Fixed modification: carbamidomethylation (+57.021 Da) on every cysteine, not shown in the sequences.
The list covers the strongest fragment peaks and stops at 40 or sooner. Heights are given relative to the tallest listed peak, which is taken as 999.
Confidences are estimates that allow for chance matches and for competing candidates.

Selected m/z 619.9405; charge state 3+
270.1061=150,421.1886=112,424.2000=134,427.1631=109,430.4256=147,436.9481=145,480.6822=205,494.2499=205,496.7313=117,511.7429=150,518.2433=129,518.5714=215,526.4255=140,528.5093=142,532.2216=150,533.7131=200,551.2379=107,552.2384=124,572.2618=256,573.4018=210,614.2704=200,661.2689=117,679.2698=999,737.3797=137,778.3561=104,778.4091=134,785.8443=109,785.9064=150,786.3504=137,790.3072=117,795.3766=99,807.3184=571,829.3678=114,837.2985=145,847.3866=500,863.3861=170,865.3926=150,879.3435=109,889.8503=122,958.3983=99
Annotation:
mz,ion
270.1061,b3-H2O
421.1886,y3
424.2000,b8-H2O^2+
532.2216,y4-H2O
614.2704,prec-NH3^3+
661.2689,y5-H2O
679.2698,y5
785.8443,y12^2+
786.3504,y12^2+ M+1
790.3072,y6-NH3
807.3184,y6
847.3866,b8-H2O
865.3926,b8
Shortlist:
1. EGTPEHLTWQEEMDR (prob. 90%)
Modified residues: none; Elemental formula: C78H116N22O29S; Calculated monoisotopic mass: 1856.7999 Da; Precursor mass error: -0.1 ppm; Matched intensity: 46%; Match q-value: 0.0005

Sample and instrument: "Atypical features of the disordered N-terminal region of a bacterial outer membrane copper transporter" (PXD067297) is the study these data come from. In terms of species, the sample is from Caulobacter vibrioides NA1000. Periplasmic/OM extraction with Zwittergent, FASP digestion with trypsin or trypsin/Glu-C, nanoElute C18 column, timsTOF Pro PASEF, Mascot search. Conditions of this sample: strain: NA1000; medium: PYE. Digested with trypsin. The measurements were made on timsTOF Pro.